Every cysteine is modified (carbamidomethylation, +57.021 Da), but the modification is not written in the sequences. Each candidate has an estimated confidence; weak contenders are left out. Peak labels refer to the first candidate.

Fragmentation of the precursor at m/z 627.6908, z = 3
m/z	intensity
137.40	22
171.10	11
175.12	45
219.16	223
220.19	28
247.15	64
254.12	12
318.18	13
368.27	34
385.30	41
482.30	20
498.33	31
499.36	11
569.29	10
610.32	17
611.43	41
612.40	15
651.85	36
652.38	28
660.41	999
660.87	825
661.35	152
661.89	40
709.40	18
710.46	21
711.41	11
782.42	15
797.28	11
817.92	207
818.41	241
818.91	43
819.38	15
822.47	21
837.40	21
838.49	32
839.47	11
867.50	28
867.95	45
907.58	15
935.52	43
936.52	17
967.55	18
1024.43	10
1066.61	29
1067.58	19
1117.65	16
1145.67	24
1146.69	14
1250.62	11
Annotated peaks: 175.12 y(1) +R, 385.30 y(3) +PL, 498.33 y(4) +L, 611.43 y(5) +L, 710.46 y(6) +V, 838.49 y(7) +Q, 967.55 y(8) +E, 1066.61 y(9) +V, 660.41 y(11)++ +PR, 818.41 y(14)++ +AED, 867.95 y(15)++ +V, 247.15 b(2) +FV, 318.18 b(3) +A, 368.27 y(3)-NH3, 219.16 a(2), 499.36 y(4) 13C, 612.40 y(5) 13C, 711.41 y(6) 13C, 839.47 y(7) 13C, 1067.58 y(9) 13C
Proposed peptide: FVAEDPRVEQVLLPLR
Conf.: 0.99
Modifications: none; Molecular formula: C86H141N23O24; Theoretical neutral mass: 1880.0520 Da; Precursor error: -0.7 ppm; Share of listed intensity explained: 53%; Bond coverage: 12 of 15; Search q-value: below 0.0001; Order not shown by the fragments: E4-D5, P6-R7, P14-L15

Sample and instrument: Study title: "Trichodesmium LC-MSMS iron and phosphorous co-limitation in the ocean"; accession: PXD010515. In terms of species, the sample is from Trichodesmium erythraeum IMS101. The sample: strain: IMS101. Proteolytic enzyme: trypsin. Tandem mass spectra were obtained on Orbitrap Fusion. Low-resolution MS/MS; allow 0.5 m/z on fragment masses.